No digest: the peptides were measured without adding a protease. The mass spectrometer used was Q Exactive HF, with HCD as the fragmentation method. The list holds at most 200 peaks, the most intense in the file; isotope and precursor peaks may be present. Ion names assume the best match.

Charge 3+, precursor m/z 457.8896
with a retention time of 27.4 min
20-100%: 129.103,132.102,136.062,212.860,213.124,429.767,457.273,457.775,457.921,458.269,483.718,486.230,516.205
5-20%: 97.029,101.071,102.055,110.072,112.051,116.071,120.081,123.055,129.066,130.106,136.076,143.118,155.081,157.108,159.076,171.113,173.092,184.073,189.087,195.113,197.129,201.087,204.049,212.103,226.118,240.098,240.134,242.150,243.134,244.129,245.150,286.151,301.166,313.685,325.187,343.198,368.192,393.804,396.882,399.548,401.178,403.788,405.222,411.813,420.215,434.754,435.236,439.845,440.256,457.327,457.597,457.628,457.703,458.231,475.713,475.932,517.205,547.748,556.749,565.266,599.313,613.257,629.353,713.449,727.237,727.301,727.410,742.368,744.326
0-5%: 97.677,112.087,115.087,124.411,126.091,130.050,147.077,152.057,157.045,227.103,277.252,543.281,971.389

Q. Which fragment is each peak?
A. y1 +L (132.102), b2 +RE (286.151), b3 +D (401.178), b4 +D (516.205), b5 +P (613.257), b6 +N (727.301), b9(2+) +KEQ (556.749), y2-H2O (242.150), y2-NH3 (243.134), y6-NH3 (742.368), y7-NH3(2+) (420.215), b8-H2O(2+) (483.718), b9-H2O(2+) (547.748), immonium Q (101.071), immonium E (102.055), immonium R-NH3 (112.087), b4 M+1 (517.205)

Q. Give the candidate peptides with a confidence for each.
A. {"REDDPNKEQQL": "near certain"}

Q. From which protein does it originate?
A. Ecto-NOX disulfide-thiol exchanger 2 (ENOX2, Q16206), residues 444 to 454.

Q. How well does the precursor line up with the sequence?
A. Referenced to the computed m/z of 457.8882, the error is +3.2 ppm.

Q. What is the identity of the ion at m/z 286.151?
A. Peak m/z 286.151 -> b2: the first 2 residues (RE), charge 1+.

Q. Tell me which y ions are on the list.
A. y1.